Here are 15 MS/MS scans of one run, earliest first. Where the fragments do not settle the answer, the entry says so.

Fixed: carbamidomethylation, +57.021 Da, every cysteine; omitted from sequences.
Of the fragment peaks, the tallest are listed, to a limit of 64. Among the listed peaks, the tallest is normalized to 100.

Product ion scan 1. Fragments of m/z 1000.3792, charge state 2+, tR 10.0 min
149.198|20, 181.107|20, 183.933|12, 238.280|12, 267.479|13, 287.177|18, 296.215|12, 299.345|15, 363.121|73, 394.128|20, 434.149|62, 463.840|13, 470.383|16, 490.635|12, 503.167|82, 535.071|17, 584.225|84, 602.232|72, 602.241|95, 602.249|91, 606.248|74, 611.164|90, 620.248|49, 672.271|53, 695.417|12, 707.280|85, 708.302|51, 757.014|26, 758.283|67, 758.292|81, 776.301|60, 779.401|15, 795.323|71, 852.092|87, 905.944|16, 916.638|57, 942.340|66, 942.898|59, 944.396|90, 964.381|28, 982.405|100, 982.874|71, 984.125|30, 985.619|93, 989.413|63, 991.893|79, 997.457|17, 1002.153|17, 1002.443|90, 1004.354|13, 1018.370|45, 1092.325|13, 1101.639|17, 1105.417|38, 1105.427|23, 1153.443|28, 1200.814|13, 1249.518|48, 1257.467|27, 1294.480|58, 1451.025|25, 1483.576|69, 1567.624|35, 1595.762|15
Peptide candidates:
- DSGSSSVSSTSSSSSSS(+79.97)PGDK, 0.55
- DSGSSSVSSTSSSSSS(+79.97)SPGDK, 0.15
- DSGSSSVSSTSSSSS(+79.97)SSPGDK, 0.10
- DSGSSSVSSTSSSS(+79.97)SSSPGDK, 0.05
Marked peaks, taking the likeliest candidate:
  982.41 b11
  602.24 b7-H2O
  707.28 b8
  503.17 b6-H2O
  434.15 b5
  776.30 b9-H2O
  620.25 b7
  1018.37 y10
  1105.42 y11
  964.38 b11-H2O

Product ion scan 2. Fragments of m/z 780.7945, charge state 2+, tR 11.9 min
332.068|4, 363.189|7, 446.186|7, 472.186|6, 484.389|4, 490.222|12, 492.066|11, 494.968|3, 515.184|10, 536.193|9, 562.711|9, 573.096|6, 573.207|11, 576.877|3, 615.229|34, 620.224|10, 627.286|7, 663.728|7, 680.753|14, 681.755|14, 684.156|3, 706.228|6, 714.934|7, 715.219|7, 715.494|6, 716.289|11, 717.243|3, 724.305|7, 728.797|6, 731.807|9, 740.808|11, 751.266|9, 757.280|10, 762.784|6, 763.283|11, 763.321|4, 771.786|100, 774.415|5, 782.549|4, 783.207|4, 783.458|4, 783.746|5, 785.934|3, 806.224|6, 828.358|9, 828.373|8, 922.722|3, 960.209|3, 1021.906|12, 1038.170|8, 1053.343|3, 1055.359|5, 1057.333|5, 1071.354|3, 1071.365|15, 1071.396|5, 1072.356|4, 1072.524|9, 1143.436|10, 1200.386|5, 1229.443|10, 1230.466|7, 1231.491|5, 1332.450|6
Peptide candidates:
- EAMSAY(+79.97)NSHEEGR, 0.99
Matched intensity: 45%
Order not shown by the fragments: E1-A2, S4-A5, N7-S8, E11-R13
Marked peaks:
  771.79 precursor-H2O^2
  615.23 y10^2
  1071.37 b9
  680.75 y11^2
  490.22 y4
  1229.44 y10
  562.71 y9-H2O^2
  536.19 b9^2
  731.81 precursor-H3PO4^2
  828.36 y7
  627.29 y5
  715.22 b6-H2O
  472.19 b5-H2O
  1200.39 b10
  1071.40 y8
  1053.34 b9-H2O

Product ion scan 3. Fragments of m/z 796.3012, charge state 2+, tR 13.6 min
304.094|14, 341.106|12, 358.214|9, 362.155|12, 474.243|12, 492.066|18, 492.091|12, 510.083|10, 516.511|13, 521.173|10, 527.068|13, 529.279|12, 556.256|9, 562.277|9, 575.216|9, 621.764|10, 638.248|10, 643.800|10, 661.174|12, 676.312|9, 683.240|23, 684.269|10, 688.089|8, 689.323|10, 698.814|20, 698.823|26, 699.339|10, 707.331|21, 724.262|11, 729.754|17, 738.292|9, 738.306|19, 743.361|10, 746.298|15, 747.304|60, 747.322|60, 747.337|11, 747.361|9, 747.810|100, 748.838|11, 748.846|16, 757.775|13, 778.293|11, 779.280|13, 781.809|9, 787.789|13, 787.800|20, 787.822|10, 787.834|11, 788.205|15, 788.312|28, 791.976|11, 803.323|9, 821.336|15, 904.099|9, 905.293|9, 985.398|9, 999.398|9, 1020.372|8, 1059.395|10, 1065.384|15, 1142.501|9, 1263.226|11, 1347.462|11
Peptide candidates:
- AGGSPASY(+79.97)HGSTS(+79.97)PR, 0.25
- AGGS(+79.97)PASYHGSTS(+79.97)PR, 0.15
- AGGSPAS(+79.97)YHGSTS(+79.97)PR, 0.05
Marked peaks, taking the likeliest candidate:
  747.30 precursor-H3PO4^2
  821.34 y7
  787.79 precursor-NH3^2
  529.28 y5-H3PO4
  684.27 y6
  803.32 y7-H2O

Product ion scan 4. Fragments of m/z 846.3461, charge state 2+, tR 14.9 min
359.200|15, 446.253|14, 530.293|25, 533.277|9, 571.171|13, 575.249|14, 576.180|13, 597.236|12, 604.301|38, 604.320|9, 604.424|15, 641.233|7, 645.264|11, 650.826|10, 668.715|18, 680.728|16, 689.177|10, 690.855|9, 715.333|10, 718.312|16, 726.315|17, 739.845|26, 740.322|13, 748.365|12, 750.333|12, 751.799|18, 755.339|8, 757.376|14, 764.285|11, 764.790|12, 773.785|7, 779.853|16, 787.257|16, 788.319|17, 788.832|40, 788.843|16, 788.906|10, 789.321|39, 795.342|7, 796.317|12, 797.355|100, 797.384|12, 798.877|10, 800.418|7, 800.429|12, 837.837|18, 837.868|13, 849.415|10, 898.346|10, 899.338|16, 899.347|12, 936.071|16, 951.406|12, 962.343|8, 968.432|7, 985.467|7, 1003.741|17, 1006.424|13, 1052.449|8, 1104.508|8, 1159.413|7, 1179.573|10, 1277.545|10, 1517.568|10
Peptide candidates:
- AASSSS(+79.97)PGS(+79.97)PVASSPSR, 0.55
- AASSS(+79.97)SPGS(+79.97)PVASSPSR, 0.15
- AASSS(+79.97)S(+79.97)PGSPVASSPSR, 0.10
Marked peaks, taking the likeliest candidate:
  797.36 precursor-H3PO4^2
  604.30 y6
  837.84 precursor-NH3^2
  726.32 y15-H3PO4^2
  359.20 y3
  571.17 b6
  1006.42 y10-H2O
  800.43 y8
  1277.55 y13-H3PO4
  1517.57 b16
  533.28 y5
  1159.41 b12

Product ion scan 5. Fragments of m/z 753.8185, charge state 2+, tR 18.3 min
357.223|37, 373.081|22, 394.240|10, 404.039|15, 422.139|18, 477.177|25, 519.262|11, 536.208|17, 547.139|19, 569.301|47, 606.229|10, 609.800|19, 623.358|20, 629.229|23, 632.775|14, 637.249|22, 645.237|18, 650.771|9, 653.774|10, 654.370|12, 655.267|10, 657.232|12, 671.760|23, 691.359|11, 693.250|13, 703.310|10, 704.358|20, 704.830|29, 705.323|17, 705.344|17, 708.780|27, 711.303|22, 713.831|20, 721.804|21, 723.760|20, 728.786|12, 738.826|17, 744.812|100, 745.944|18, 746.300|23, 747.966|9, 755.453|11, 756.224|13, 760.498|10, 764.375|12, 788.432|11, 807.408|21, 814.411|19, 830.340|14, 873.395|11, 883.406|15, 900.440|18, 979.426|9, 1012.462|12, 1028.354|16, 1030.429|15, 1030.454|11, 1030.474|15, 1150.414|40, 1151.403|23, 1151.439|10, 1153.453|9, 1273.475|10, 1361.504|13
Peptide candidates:
- SIRPDNMSEY(+79.97)SK, 0.98
Matched intensity: 37%
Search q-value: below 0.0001
Order not shown by the fragments: S1-R3, P4-D5, N6-M7, S11-K12
Marked peaks:
  744.81 precursor-H2O^2
  569.30 b5
  1150.41 y9
  357.22 b3
  704.83 precursor-H3PO4^2
  477.18 y3
  671.76 b11-H2O^2
  637.25 b10^2
  547.14 int(SEY(+79.97)S)
  645.24 y10-NH3^2
  883.41 b8-H2O
  693.25 y5
  1012.46 b9-H2O
  1030.45 b9
  606.23 y4
  1273.48 b10

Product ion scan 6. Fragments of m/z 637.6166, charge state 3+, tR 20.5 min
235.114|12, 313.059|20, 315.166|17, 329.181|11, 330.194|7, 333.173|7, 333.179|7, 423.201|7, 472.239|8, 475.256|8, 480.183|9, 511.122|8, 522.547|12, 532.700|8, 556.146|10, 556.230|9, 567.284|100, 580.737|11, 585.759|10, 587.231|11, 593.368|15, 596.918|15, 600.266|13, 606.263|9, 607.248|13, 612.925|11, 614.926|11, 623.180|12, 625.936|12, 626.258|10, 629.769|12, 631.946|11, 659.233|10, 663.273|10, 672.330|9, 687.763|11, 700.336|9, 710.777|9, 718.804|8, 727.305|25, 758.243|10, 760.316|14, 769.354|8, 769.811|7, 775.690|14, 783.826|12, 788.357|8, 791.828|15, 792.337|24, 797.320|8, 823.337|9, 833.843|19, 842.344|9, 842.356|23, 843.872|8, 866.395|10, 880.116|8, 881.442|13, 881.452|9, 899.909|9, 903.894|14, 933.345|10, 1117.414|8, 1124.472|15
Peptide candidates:
- NLTEQNSY(+79.97)SNIPHEGK, 0.99
Matched intensity: 40%
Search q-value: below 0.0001
Order not shown by the fragments: N1-L2, N10-I11, P12-H13, E14-K16
Marked peaks:
  567.28 y5
  727.31 y12^2
  842.36 y14^2
  833.84 y14-NH3^2
  315.17 y3-H2O
  791.83 y13^2
  1124.47 y9
  329.18 b3
  631.95 precursor-NH3^3
  663.27 y11^2
  606.26 y10^2
  881.45 y8
  672.33 a6
  700.34 b6
  1117.41 b9
  472.24 int(LTEQ)
  718.80 y12-NH3^2
  769.35 b7-H2O
  333.18 y3

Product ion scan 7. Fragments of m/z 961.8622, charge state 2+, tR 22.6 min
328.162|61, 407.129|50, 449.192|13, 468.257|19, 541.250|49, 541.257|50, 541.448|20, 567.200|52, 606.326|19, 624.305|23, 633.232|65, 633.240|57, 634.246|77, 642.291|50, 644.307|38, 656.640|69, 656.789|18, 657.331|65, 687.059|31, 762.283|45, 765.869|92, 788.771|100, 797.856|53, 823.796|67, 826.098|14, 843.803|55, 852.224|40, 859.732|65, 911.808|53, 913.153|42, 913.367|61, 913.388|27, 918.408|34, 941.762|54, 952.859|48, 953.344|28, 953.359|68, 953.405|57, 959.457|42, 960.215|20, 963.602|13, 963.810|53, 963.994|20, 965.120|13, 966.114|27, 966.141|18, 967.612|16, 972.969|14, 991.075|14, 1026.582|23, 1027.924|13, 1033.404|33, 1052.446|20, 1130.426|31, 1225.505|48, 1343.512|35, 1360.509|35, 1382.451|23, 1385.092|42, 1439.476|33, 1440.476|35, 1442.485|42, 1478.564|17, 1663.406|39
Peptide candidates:
- FAQHGTFEY(+79.97)EY(+79.97)SQR, 0.85
- FAQHGTFEY(+79.97)EYS(+79.97)QR, 0.10
Matched intensity: 24%
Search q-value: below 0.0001
Order not shown by the fragments: F1-Q3, F7-E8, Y11-R14
Marked peaks, taking the likeliest candidate:
  788.77 y11^2
  953.36 precursor-H2O^2 iso1
  633.24 y4
  843.80 y12-H2O^2
  642.29 b6
  541.25 b5
  952.86 precursor-H2O^2
  762.28 y5
  1440.48 y10 iso1
  918.41 b8
  1439.48 y10
  953.34 precursor-NH3^2
  1382.45 y9

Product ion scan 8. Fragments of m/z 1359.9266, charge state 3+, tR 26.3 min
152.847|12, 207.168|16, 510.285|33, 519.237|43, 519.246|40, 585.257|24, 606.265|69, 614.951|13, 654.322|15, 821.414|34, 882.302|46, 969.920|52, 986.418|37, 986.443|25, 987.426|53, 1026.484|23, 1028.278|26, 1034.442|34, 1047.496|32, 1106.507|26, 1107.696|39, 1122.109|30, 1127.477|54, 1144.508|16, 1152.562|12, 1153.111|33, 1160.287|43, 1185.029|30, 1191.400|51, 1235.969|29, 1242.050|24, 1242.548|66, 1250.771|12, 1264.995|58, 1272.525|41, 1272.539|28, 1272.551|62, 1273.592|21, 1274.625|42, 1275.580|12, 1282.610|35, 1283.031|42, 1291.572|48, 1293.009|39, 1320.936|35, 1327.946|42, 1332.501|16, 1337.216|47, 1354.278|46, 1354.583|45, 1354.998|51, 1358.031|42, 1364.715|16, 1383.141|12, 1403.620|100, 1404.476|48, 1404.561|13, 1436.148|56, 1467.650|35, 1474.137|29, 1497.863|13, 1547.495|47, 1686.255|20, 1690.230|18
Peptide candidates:
- NVQQDNSEAGTQPQVQTDAQQTSQS(+79.97)PPSPELTSEENK, 0.40
- NVQQDNSEAGTQPQVQTDAQQTSQSPPS(+79.97)PELTSEENK, 0.15
Marked peaks, taking the likeliest candidate:
  1403.62 y25^2
  606.27 y5
  1272.55 b12
  1127.48 b11-NH3
  969.92 y17^2
  1354.28 precursor-NH3^3
  519.24 y4
  986.42 b9
  1467.65 y26^2
  585.26 b5
  1690.23 y31^2
  1144.51 b11

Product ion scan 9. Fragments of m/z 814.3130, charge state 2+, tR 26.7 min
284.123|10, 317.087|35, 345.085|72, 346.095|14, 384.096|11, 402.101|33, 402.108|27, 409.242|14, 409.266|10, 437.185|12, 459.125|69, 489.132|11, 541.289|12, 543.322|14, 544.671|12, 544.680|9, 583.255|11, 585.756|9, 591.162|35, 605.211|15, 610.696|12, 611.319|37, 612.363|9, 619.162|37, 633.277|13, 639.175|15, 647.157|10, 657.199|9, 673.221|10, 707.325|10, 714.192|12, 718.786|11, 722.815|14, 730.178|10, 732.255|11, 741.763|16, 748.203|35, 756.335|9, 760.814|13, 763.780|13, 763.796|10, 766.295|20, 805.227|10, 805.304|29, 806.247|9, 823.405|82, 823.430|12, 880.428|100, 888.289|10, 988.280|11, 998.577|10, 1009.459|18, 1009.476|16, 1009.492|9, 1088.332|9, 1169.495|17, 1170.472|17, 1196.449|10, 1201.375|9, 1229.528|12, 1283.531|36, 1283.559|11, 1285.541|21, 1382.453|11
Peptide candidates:
- TY(+79.97)GGCEGPDAMYVK, 0.99
Matched intensity: 59%
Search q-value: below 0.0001
Order not shown by the fragments: P8-D9, V13-K14
Marked peaks:
  880.43 y8
  823.41 y7
  345.09 b2
  459.13 b4
  619.16 b5
  611.32 y5
  1283.53 y12
  591.16 a5
  317.09 a2
  748.20 b6
  805.30 precursor-H2O^2
  402.11 b3
  1009.46 y9
  1169.50 y10
  409.24 y3
  633.28 y12-H2O^2
  1382.45 b12
  384.10 b3-H2O
  284.12 int(EGP)
  763.80 y13^2
  730.18 b6-H2O
  805.23 b7
  1088.33 b10
  1201.38 b11-H2O

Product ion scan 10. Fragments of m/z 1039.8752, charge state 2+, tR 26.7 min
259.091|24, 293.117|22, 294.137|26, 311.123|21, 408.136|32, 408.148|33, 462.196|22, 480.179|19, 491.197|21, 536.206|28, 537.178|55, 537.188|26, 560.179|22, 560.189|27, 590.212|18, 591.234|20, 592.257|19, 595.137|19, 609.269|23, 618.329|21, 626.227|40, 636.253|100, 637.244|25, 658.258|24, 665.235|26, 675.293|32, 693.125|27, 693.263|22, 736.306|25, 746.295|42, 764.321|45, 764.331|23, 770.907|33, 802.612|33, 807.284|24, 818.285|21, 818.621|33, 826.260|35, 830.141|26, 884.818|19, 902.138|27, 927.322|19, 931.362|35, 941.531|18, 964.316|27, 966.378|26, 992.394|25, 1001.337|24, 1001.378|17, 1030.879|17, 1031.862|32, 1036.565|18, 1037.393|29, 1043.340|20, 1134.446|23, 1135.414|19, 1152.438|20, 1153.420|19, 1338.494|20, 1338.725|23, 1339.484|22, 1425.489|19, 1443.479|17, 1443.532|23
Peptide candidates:
- DYEEVGADSADGEDEGEEY, 0.99
Matched intensity: 31%
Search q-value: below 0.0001
Order not shown by the fragments: D1-E3, D8-S9, G12-E13, E15-E17, E18-Y19
Marked peaks:
  636.25 b5
  764.32 b7
  746.30 b7-H2O
  626.23 y5
  408.14 b3
  1037.39 b10
  966.38 b9
  537.19 b4
  293.12 y2-H2O
  693.26 b6
  311.12 y2
  1152.44 b11
  1338.49 b13
  1425.49 y14-H2O
  927.32 y8
  1030.88 precursor-H2O^2
  1443.48 y14

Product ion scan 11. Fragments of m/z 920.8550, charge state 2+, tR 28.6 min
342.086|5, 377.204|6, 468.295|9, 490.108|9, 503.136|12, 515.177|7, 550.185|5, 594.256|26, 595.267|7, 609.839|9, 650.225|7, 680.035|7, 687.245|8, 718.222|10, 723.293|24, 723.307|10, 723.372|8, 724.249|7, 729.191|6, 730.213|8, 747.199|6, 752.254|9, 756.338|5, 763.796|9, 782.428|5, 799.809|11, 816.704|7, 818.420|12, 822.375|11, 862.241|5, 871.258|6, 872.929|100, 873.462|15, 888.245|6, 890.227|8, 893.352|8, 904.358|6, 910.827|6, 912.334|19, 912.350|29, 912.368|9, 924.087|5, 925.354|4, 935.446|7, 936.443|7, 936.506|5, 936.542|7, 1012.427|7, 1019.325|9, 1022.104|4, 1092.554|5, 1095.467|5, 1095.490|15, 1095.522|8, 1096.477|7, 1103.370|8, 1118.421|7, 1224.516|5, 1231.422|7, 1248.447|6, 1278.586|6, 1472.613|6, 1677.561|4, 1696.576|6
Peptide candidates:
- QDMY(+79.97)QCLVEGCTEK, 0.90
Matched intensity: 27%
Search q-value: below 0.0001
Order not shown by the fragments: Q1-Q5, G10-C11, T12-K14
Marked peaks:
  594.26 y5
  723.29 y6
  912.33 precursor-NH3^2
  1095.49 y9
  503.14 int(MY(+79.97)Q)
  822.38 y7
  1019.33 b7
  490.11 int(DMY(+79.97))
  936.44 y8 iso1
  935.45 y8
  1118.42 b8
  377.20 y3
  888.25 b6-H2O
  729.19 b5-NH3
  1677.56 b13-NH3

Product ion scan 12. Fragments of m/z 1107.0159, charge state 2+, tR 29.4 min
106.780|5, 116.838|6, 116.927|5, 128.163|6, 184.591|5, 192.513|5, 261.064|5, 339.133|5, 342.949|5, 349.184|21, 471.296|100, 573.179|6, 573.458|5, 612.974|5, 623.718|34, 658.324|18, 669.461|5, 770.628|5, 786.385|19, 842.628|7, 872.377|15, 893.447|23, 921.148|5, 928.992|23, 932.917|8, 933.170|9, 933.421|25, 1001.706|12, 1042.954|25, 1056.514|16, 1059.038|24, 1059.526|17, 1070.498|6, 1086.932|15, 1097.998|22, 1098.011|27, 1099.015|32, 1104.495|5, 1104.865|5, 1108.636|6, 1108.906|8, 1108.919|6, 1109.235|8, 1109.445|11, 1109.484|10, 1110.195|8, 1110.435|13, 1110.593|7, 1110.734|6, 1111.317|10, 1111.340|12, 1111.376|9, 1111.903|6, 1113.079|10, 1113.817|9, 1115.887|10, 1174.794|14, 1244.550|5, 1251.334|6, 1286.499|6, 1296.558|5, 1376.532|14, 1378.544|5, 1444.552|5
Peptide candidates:
- GYKPPDEGPSEY(+79.97)QTIPLNK, 0.55
- GYKPPDEGPSEYQT(+79.97)IPLNK, 0.05
Marked peaks, taking the likeliest candidate:
  471.30 y4
  1098.01 precursor-H2O^2
  349.18 b3
  658.32 b6
  1056.51 y8
  932.92 y16^2

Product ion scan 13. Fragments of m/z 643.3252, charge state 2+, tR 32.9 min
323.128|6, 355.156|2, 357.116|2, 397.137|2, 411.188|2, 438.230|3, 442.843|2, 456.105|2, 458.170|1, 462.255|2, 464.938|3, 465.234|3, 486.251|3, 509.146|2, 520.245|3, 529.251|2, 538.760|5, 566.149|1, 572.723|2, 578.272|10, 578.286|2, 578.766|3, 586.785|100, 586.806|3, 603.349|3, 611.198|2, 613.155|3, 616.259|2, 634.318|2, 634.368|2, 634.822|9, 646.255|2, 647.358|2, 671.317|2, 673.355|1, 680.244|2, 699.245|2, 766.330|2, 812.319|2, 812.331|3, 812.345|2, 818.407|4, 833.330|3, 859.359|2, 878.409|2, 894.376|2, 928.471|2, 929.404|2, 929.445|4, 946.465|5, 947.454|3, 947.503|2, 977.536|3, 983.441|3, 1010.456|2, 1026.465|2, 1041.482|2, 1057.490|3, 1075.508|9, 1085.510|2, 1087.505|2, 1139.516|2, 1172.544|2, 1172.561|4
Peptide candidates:
- IPEQTY(+79.97)ITLK, 0.90
Matched intensity: 55%
Order not shown by the fragments: T5-Y6, I7-T8, L9-K10
Marked peaks:
  586.79 y9^2
  578.27 y9-NH3^2
  1075.51 y8
  946.47 y7
  1172.56 y9
  929.45 y7-NH3
  818.41 y6
  1057.49 y8-H2O
  812.32 b6
  529.25 y8-H2O^2
  634.32 precursor-H2O^2
  1026.47 b8
  458.17 int(TY(+79.97)I)

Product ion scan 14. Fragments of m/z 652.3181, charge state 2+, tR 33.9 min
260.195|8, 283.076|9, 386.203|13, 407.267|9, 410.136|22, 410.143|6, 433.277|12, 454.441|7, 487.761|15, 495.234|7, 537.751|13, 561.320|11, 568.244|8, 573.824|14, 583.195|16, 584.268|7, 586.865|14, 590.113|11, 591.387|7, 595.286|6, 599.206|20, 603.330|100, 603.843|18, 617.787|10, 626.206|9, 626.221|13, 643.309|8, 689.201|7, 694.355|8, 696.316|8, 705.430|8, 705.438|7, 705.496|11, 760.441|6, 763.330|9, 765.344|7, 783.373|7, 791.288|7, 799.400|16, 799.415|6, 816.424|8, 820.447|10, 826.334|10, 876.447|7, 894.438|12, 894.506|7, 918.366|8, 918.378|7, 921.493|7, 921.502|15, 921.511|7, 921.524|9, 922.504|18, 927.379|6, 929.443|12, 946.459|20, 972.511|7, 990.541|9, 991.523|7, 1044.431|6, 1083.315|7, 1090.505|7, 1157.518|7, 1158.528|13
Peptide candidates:
- SKS(+79.97)TDNLAFLK, 0.60
- S(+79.97)KSTDNLAFLK, 0.40
Marked peaks, taking the likeliest candidate:
  603.33 precursor-H3PO4^2
  599.21 b5
  946.46 b9-H3PO4
  799.40 b8-H3PO4
  921.50 y8
  386.20 b4-H3PO4
  820.45 y7
  826.33 b7
  990.54 y9-H3PO4
  407.27 y3
  260.20 y2
  643.31 precursor-H2O^2
  705.43 y6
  591.39 y5
  1157.52 b10
  1044.43 b9

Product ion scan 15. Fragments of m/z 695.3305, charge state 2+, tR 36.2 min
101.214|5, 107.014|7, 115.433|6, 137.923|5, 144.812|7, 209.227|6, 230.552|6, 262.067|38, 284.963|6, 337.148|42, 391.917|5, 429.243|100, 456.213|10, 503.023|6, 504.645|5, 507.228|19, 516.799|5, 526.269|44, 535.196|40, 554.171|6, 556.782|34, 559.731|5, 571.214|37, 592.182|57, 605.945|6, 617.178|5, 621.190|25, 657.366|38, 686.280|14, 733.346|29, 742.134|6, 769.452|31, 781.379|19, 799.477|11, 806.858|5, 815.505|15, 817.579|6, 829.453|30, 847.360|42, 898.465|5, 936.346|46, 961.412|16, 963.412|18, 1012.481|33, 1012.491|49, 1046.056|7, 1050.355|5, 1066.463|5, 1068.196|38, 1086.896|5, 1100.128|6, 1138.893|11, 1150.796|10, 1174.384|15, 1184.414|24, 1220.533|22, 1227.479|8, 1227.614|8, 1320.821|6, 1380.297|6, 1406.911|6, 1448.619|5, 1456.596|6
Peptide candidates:
- YDVY(+79.97)LINPQGK, 0.90
Matched intensity: 26%
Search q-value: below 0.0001
Order not shown by the fragments: Y1-V3, P8-K11
Marked peaks:
  429.24 y4
  1012.49 y8
  847.36 b6
  571.21 int(DVY(+79.97)L)
  769.45 y7
  621.19 b4
  961.41 b7

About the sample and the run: Sample species: Homo sapiens. The proteins underwent trypsin digestion.